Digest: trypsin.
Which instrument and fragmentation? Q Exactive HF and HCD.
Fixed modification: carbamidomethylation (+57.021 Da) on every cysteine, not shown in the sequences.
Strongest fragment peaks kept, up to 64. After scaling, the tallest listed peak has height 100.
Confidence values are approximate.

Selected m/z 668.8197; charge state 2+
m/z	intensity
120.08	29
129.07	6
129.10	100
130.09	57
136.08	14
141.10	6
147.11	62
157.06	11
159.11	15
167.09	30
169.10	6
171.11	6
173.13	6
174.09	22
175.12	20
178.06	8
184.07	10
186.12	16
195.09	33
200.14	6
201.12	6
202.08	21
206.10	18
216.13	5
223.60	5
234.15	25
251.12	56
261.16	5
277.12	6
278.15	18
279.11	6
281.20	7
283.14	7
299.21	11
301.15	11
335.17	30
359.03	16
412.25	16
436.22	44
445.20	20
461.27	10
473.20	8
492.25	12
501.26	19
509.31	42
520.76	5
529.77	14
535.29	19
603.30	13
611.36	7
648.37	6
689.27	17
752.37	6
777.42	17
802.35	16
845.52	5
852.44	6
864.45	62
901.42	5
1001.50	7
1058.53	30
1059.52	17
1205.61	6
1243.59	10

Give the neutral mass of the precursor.
From (m/z − 1.00728) × 2 we get 1335.625 Da.

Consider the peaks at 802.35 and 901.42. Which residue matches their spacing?
The step is 99.07; valine (V) has residue mass 99.07 and matches it.

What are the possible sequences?
MFGHSEIVTGMK, firm

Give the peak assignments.
y1-H2O 129.10, y8 864.45, y1 147.11, y1-NH3 130.09, a2 251.12, y4 436.22, internal GH 195.09, y10 1058.53, y3 335.17, internal GH-CO 167.09, imm. F 120.08, a4 445.20, y5 535.29, y9++ 501.26, y2 278.15, b6 689.27, y7 777.42, b7 802.35, y10++ 529.77, y11++ 603.30, y9-H2O++ 492.25, b4 473.20, y9 1001.50, internal VT 201.12, internal VT-CO 173.13, y6 648.37, y11 1205.61, b2 279.11, y10-H2O++ 520.76, b8 901.42

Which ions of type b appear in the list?
b2, b4, b6, b7 and b8.